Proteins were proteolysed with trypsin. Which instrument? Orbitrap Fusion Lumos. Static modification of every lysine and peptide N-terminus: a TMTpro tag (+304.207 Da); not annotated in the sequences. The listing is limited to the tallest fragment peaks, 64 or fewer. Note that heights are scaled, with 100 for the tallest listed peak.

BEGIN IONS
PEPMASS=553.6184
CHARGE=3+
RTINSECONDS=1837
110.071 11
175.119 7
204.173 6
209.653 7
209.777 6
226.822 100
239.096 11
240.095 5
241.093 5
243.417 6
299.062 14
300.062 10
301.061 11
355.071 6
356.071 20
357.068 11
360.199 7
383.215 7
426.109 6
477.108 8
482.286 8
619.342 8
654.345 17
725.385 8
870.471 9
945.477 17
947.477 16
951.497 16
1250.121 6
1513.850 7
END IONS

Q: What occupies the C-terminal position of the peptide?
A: Residue: arginine (R).

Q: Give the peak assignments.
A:
- imm H, 110.071
- y1, 175.119
- y3, 383.215
- y4, 482.286
- y5, 619.342
- b3, 654.345
- b4, 725.385
- y8-CH4SO, 870.471

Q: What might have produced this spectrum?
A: YADAPAM(ox)HVAHR
Reliability: very high, 99%

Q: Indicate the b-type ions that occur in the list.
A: b3 and b4.

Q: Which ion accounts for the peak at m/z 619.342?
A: mz=619.342; ion=y5; description=the last 5 residues (HVAHR), charge 1+

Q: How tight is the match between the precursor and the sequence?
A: The calculated value is m/z 553.6179, and the resulting error is +0.9 ppm.

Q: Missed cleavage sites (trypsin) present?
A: The peptide contains none.